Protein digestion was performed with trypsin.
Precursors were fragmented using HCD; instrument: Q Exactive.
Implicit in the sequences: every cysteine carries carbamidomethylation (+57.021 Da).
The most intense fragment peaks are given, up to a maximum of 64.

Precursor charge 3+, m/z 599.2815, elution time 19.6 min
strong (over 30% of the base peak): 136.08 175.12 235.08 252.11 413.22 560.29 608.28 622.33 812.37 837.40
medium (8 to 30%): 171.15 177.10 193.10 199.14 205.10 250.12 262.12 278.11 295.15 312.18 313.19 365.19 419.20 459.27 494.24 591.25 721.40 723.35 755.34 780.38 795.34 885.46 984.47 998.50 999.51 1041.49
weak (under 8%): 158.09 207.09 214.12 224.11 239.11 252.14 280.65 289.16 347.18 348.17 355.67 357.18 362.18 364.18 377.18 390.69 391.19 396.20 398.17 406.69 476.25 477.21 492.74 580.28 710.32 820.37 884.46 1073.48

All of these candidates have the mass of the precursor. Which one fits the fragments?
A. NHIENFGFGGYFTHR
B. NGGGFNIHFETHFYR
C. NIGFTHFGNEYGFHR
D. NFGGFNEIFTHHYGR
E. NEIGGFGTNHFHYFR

Answer: A

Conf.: 99%
Fragment ions: immonium Y 136.08 | y1-NH3 158.09 | y1 175.12 | internal-FG-CO 177.10 | internal-FG 205.10 | a2 224.11 | b2-NH3 235.08 | internal-TH 239.11 | b2 252.11 | internal-NF 262.12 | internal-GGY 278.11 | y4++ 280.65 | y2-NH3 295.15 | y2 312.18 | b3-H2O 347.18 | b3-NH3 348.17 | internal-IEN 357.18 | y5++ 362.18 | b3 365.19 | y6++ 390.69 | y3-NH3 396.20 | b7-NH3++ 398.17 | b7++ 406.69 | y3 413.22 | y7++ 419.20 | b4-NH3 477.21 | y8++ 492.74 | b4 494.24 | y4 560.29 | a5 580.28 | b5-NH3 591.25 | b5 608.28 | y5 723.35 | b6 755.34 | y6 780.38 | b7-NH3 795.34 | b7 812.37 | y7-NH3 820.37 | y7 837.40 | y8 984.47 | y9 1041.49 | b10 1073.48
Probable co-eluting peptide: VVNYVYGLGGR/2 at m/z 598.82, with b2 199.14 | y3 289.16 | b3 313.19 | y5 459.27 | b4 476.25 | y6 622.33 | y7 721.40 | y8 884.46 | y9 998.50